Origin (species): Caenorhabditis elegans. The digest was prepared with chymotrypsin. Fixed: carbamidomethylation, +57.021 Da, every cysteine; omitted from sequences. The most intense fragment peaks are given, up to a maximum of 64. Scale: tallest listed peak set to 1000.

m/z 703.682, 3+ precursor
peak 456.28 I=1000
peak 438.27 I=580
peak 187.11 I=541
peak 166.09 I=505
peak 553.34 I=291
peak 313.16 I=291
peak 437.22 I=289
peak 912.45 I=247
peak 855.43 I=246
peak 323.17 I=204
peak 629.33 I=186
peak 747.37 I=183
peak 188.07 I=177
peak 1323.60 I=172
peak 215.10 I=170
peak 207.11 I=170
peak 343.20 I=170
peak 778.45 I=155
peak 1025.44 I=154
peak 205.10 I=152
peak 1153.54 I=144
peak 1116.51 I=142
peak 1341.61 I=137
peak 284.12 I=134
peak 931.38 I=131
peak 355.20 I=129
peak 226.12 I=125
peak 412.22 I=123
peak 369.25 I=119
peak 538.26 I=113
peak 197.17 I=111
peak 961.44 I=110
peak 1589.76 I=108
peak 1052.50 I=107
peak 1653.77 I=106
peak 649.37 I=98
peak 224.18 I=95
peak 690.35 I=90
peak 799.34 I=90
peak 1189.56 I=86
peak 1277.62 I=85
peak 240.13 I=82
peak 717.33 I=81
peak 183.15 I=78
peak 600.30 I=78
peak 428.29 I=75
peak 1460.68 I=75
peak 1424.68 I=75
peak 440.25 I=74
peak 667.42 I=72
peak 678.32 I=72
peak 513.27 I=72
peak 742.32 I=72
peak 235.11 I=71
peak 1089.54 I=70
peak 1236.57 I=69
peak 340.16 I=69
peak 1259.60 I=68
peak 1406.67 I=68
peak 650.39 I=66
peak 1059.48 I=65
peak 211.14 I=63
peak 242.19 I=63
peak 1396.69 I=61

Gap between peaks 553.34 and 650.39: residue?
Here the gap is 97.05, a match for proline (P) with its residue mass of 97.05.

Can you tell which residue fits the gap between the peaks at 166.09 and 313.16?
The gap comes to 147.07. The residue that fits is phenylalanine (F), residue mass 147.07.

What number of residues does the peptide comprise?
The peptide has 19 residues.

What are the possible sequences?
DVKLPPQNTGM[+15.9949]GPEKTSFF
Posterior probability: 99%

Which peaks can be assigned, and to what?
166.09 is y(1) | 313.16 is y(2) | 629.33 is y(5) | 855.43 is y(7) | 912.45 is y(8) | 1059.48 is y(9) | 1116.51 is y(10) | 1653.77 is y(15) | 215.10 is b(2) | 343.20 is b(3) | 456.28 is b(4) | 553.34 is b(5) | 650.39 is b(6) | 778.45 is b(7) | 1052.50 is y(10)-CH4SO | 1589.76 is y(15)-CH4SO | 438.27 is b(4)-H2O | 187.11 is a(2) | 428.29 is a(4) | 183.15 is int LP-CO | 207.11 is int SF-CO | 211.14 is int LP | 226.12 is int PQ | 235.11 is int SF | 242.19 is int KL | 284.12 is int GPE | 323.17 is int PPQ | 340.16 is int PQN | 355.20 is int PEK | 412.22 is int GPEK | 437.22 is int PPQN | 538.26 is int PPQNT | 690.35 is int PEKTSF

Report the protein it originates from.
Large ribosomal subunit protein uL10 (rplp-0, Q93572), residues 120 to 138.

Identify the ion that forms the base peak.
m/z 456.28 is identified as b(4), representing the first 4 residues (DVKL), charge 1+.

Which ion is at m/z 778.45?
The ion observed at m/z 778.45 is b(7). It represents the first 7 residues (DVKLPPQ), charge 1+.